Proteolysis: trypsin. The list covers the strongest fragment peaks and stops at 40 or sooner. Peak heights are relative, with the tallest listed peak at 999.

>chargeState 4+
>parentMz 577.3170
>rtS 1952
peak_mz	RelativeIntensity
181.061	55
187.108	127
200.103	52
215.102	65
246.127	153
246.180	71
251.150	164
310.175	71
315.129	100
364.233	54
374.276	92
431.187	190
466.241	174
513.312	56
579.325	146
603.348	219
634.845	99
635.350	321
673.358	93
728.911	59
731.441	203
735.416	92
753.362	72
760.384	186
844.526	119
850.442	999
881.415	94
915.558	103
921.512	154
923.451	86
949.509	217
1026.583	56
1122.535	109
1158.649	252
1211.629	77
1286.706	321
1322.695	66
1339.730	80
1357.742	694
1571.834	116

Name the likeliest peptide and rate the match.
1. SQLHIGVDVAQDQAIKGGDKVK - 99%

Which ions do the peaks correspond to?
246.180 (y2); 374.276 (y3); 603.348 (y6); 731.441 (y7); 844.526 (y8); 915.558 (y9); 1158.649 (y11); 1286.706 (y12); 1357.742 (y13); 728.911 (y14++); 1571.834 (y15); 466.241 (b4); 579.325 (b5); 735.416 (b7); 850.442 (b8); 949.509 (b9); 513.312 (y10-H2O++); 634.845 (y12-H2O++); 635.350 (y12-NH3++); 1339.730 (y13-H2O); 921.512 (a9); 187.108 (int. VD-CO); 200.103 (int. AQ); 215.102 (int. VD); 251.150 (int. LH); 315.129 (int. AQD); 364.233 (int. LHI)

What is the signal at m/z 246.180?
The ion observed at m/z 246.180 is y2. It represents the last 2 residues (VK), charge 1+.